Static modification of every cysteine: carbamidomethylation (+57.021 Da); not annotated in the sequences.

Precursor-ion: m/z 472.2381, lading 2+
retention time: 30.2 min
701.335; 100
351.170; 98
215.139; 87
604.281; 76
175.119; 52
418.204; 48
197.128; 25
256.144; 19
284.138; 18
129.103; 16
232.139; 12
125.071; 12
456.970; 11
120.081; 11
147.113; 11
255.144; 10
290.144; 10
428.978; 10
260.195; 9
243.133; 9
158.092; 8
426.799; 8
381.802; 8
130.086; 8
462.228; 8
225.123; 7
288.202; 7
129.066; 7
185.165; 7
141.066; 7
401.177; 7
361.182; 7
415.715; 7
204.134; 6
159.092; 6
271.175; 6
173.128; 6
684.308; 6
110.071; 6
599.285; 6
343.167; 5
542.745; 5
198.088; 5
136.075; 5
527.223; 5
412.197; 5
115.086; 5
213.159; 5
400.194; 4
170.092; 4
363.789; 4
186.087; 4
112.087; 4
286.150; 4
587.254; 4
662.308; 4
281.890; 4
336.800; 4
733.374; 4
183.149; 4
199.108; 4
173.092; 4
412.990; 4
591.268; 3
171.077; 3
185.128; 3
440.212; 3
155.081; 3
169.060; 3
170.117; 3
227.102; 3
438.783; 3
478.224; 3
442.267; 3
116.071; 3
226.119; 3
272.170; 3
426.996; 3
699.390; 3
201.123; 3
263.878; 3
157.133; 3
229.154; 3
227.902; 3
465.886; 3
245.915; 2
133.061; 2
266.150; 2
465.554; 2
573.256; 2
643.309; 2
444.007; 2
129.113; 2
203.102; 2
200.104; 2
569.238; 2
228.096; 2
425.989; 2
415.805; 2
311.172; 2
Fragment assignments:
112.087 Imm-R-NH3
129.113 Imm-R
158.092 y1-NH3
159.092 Imm-W
175.119 y1
215.139 a2
225.123 b2-H2O
243.133 b2
256.144 PW-CO internal
284.138 PW internal
290.144 y2
351.170 y5++
400.194 y3-H2O
401.177 y3-NH3
412.197 PWQ internal
418.204 y3
527.223 PWQD internal
587.254 y4-NH3
604.281 y4
684.308 y5-NH3
701.335 y5
Top candidate: ELPWQDR (0.98)
Chemical formula: C42H62N12O13; Calculated monoisotopic mass: 942.4559 Da; Mass error: +6.1 ppm; Bonds covered: 5 of 6; Neutral mass: 942.462 Da

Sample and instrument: Digestion of the proteins employed trypsin. Setup: Q Exactive, HCD.